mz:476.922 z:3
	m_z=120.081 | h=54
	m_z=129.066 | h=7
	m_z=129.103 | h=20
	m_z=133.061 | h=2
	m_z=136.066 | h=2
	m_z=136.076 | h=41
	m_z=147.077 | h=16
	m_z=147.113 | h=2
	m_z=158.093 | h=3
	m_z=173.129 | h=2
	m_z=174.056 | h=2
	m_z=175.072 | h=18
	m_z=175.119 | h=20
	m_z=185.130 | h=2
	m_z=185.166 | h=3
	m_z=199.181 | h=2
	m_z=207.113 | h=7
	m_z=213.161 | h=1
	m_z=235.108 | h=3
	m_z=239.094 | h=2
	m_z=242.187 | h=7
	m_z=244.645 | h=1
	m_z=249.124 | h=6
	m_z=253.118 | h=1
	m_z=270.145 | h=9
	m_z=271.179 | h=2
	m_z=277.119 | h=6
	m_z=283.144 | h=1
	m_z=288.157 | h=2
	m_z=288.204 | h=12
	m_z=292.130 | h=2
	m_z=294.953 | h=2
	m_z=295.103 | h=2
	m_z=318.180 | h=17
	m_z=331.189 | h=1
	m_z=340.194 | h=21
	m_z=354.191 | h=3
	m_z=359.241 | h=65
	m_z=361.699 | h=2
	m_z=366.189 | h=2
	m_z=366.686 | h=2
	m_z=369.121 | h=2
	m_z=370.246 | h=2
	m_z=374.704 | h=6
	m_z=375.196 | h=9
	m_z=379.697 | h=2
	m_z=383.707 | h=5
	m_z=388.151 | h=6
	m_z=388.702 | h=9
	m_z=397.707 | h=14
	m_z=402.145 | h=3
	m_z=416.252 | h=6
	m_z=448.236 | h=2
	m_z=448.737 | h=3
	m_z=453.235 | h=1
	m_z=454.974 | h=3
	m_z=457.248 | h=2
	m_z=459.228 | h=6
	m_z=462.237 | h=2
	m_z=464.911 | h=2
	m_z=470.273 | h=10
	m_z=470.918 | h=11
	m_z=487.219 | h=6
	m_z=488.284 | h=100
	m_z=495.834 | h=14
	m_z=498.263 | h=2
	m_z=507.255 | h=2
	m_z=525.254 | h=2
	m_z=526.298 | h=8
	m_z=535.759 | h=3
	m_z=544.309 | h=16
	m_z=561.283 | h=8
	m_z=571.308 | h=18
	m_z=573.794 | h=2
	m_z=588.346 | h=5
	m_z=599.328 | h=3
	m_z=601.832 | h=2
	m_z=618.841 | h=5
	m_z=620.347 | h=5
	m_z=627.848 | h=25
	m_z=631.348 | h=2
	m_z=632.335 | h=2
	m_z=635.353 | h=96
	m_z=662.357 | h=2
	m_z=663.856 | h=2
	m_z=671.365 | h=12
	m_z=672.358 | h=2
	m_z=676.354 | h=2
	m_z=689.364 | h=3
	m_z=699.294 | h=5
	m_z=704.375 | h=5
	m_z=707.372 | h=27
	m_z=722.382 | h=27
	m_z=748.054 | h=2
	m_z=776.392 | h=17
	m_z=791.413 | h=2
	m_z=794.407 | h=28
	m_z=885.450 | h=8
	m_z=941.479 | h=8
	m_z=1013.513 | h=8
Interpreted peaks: 175.119: y1; 288.204: y2; 359.241: y3; 488.284: y4; 244.645: y4 2+; 635.353: y5; 318.180: y5 2+; 722.382: y6; 361.699: y6 2+; 885.450: y7; 1013.513: y8; 507.255: y8 2+; 571.308: y9 2+; 627.848: y10 2+; 671.365: y11 2+; 175.072: b2; 288.157: b3; 416.252: b4; 544.309: b5; 707.372: b6; 354.191: b6 2+; 794.407: b7; 397.707: b7 2+; 941.479: b8; 535.759: b9 2+; 158.093: y1-NH3; 271.179: y2-NH3; 470.273: y4-H2O; 704.375: y6-H2O; 618.841: y10-H2O 2+; 662.357: y11-H2O 2+; 270.145: b3-H2O; 526.298: b5-H2O; 689.364: b6-H2O; 776.392: b7-H2O; 388.702: b7-H2O 2+; 462.237: b8-H2O 2+; 147.077: a2; 470.918: precursor-H2O 3+; 185.130: internal AL; 207.113: internal SF-CO; 235.108: internal SF; 242.187: internal LK; 249.124: internal FE-CO; 277.119: internal FE; 292.130: internal QY; 370.246: internal LKQ; 120.081: immonium F; 136.076: immonium Y
Peptide: SSLKQYSFEALR
Chance of being right: 99%
Modifications: none; Intensity explained: 80%; Protein match: Volume-regulated anion channel subunit LRRC8B (LRRC8B, Q6P9F7); Organism: Homo sapiens

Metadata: Derived from Homo sapiens. Enzymatic digestion was performed using trypsin. Fragmented by HCD.